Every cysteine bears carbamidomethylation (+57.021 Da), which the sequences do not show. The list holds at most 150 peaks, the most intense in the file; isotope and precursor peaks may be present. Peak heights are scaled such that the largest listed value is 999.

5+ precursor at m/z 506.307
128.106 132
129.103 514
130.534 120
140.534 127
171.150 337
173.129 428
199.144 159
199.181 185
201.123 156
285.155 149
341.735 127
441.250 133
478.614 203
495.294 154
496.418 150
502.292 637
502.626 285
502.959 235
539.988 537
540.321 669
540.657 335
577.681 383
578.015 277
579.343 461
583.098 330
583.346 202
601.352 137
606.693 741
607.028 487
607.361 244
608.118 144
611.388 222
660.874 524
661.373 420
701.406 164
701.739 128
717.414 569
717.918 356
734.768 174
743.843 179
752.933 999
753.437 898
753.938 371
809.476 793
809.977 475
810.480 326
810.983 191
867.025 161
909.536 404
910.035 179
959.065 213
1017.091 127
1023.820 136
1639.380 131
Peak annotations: {"171.150": "a2+", "173.129": "int(SL-CO)", "199.144": "b2+", "201.123": "int(SL)", "285.155": "int(VAN)", "478.614": "y11+++", "502.292": "y12+++", "502.626": "y12+++ isotope", "502.959": "y12+++ 2nd isotope", "539.988": "y13+++", "540.321": "y13+++ isotope", "540.657": "y13+++ 2nd isotope", "577.681": "y14+++", "578.015": "y14+++ isotope", "579.343": "y9++", "606.693": "y15+++", "607.028": "y15+++ isotope", "607.361": "y15+++ 2nd isotope", "611.388": "b6+", "660.874": "y10++", "661.373": "y10++ isotope", "701.406": "y18+++", "701.739": "y18+++ isotope", "717.414": "y11++", "717.918": "y11++ isotope", "752.933": "y12++", "753.437": "y12++ isotope", "753.938": "y12++ 2nd isotope", "809.476": "y13++", "809.977": "y13++ isotope", "810.480": "y13++ 2nd isotope", "810.983": "y13++ 3rd isotope", "909.536": "y15++", "910.035": "y15++ isotope", "959.065": "y16++"}
Top candidate: VVKVANVSLLALYKEKKERPRS (high)
Theoretical neutral mass: 2526.5010 Da
Protein: Small ribosomal subunit protein uS12 (LOC113494599, A0A7E5VKI7)
Location: 122-143
Organism: Trichoplusia ni
Neutral mass: 2526.499 Da
Order taken from the database: K3-V4, A5-N6, K14-S22

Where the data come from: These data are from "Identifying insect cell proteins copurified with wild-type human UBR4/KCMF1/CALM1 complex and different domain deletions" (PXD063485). Origin (species): Trichoplusia ni. Protease used: Asp-N. Fragmentation was carried out by HCD, with Orbitrap Exploris 480 as the instrument.